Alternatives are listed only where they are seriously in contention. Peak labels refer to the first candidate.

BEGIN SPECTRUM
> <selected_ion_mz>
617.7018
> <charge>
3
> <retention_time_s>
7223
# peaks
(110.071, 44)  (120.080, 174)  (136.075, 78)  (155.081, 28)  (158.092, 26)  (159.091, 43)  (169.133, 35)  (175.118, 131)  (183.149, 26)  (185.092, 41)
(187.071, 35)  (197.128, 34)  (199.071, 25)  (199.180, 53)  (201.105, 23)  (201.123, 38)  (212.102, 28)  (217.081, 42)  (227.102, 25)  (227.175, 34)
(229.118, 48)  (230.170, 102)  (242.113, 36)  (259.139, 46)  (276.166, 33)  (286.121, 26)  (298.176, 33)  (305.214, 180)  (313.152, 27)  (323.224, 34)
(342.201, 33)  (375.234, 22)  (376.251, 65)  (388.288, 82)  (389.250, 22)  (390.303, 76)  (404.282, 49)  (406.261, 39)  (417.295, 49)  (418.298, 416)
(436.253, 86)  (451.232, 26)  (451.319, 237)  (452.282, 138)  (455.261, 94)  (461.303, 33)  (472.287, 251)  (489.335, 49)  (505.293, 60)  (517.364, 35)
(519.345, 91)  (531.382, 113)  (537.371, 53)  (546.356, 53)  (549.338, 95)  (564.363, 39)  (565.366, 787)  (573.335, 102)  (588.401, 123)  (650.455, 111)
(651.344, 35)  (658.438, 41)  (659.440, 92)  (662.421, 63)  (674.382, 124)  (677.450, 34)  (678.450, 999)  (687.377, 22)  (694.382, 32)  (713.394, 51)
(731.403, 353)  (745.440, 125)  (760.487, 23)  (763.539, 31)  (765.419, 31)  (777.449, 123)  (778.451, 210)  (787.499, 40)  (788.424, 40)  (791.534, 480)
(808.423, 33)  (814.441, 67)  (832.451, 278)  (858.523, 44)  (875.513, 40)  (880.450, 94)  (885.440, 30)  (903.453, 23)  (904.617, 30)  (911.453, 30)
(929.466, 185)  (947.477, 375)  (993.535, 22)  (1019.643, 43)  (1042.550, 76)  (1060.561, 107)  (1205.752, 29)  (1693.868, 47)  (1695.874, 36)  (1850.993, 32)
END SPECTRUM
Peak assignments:
y1: 175.118
y2: 276.166
y3: 375.234
y4: 472.287
y5: 573.335
y6: 674.382
y7: 731.403
y8: 832.451
y9: 947.477
y10: 1060.561
b1: 418.298
b2: 565.366
b3: 678.450
b4: 791.534
b5: 904.617
b6: 1019.643
y1-NH3: 158.092
y2-NH3: 259.139
y4-NH3: 455.261
y7-H2O: 713.394
y8-H2O: 814.441
y9-H2O: 929.466
y10-H2O: 1042.550
a1: 390.303
a2: 537.371
a3: 650.455
a4: 763.539
internal-PV-CO: 169.133
internal-PV: 197.128
internal-DT-H2O: 199.071
internal-IL-CO: 199.180
internal-VT: 201.123
internal-DT: 217.081
internal-IL: 227.175
internal-LD: 229.118
internal-TPV: 298.176
internal-LLD: 342.201
imm. F: 120.080
intact tag: 305.214
Sequence: (tmtpro)-LFILLDTGTTPVTR (99%)
Modifications: a TMTpro tag on the N-terminus | Formula: C79[13C]7H144N18[15N]2O24 | Calculated monoisotopic mass: 1850.0838 Da | Error: -0.1 ppm | Intensity explained: 64% | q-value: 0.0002 | Protein: B-TFIID TATA-box binding protein associated factor 1 (Btaf1, E9QAE3) | Protein's organism: Mus musculus | Neutral mass: 1850.084 Da

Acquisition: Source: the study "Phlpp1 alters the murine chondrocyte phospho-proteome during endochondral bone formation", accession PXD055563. The analysed material came from Mus musculus. Recorded for this sample: material: chondrocytes; extract: total protein (unenriched); fraction: 02. Proteolysis was carried out with trypsin. Source instrument: Orbitrap Fusion Lumos.